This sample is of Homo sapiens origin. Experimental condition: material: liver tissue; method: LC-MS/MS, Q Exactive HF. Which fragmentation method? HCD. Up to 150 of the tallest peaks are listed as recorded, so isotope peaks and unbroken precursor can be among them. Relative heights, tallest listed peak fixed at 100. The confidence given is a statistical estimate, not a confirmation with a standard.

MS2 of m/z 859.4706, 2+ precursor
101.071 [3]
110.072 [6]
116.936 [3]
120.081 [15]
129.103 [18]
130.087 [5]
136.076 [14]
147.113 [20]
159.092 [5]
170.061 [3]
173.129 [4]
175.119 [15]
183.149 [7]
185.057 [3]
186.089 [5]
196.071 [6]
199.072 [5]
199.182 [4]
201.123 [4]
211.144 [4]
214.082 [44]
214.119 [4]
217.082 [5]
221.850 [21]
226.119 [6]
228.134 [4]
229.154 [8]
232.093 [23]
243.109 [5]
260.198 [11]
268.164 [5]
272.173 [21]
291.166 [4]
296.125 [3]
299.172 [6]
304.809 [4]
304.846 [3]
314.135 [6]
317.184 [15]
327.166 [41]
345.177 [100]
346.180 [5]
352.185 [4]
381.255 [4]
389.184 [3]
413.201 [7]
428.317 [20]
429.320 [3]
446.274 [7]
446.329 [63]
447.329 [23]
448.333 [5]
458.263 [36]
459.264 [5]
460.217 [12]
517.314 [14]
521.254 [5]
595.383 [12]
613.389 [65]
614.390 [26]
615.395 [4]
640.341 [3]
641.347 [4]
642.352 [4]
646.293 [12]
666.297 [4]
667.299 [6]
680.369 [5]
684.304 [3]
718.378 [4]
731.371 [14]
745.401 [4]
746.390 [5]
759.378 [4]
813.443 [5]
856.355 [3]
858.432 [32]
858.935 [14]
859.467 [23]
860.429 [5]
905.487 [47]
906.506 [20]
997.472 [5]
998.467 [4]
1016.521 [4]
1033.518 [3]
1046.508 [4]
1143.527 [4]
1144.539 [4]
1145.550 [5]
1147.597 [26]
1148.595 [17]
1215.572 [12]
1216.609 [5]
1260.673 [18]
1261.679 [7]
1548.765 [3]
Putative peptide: [Carbamyl]-STLLINQPQYAWLK (confident, 99%)
Modifications: carbamylation on the N-terminus
Chemical formula: C80H124N20O22
Mass error: +3.9 ppm
Cleavages seen: 10 of 13
Organism: Homo sapiens
Order not shown by the fragments: S1-T2, N6-Q7, P8-Q9
Ion assignments: 147.113: y1, 260.198: y2, 446.274: y3, 517.314: y4, 680.369: y5, 905.487: y7, 1147.597: y9, 1260.673: y10, 232.093: b2, 345.177: b3, 458.263: b4, 813.443: b7, 129.103: y1-H2O, 130.087: y1-NH3, 1016.521: y8-NH3, 214.082: b2-H2O, 327.166: b3-H2O, 317.184: a3, 859.467: parent^2+, 226.119: internal-QP, 228.134: internal-IN, 243.109: internal-NQ, 389.184: internal-PQY, 460.217: internal-PQYA, 646.293: internal-PQYAW, 759.378: internal-PQYAWL, 101.071: Q immonium, 136.076: Y immonium, 159.092: W immonium, 346.180: b3 13C, 459.264: b4 13C, 1148.595: y9 13C, 1261.679: y10 13C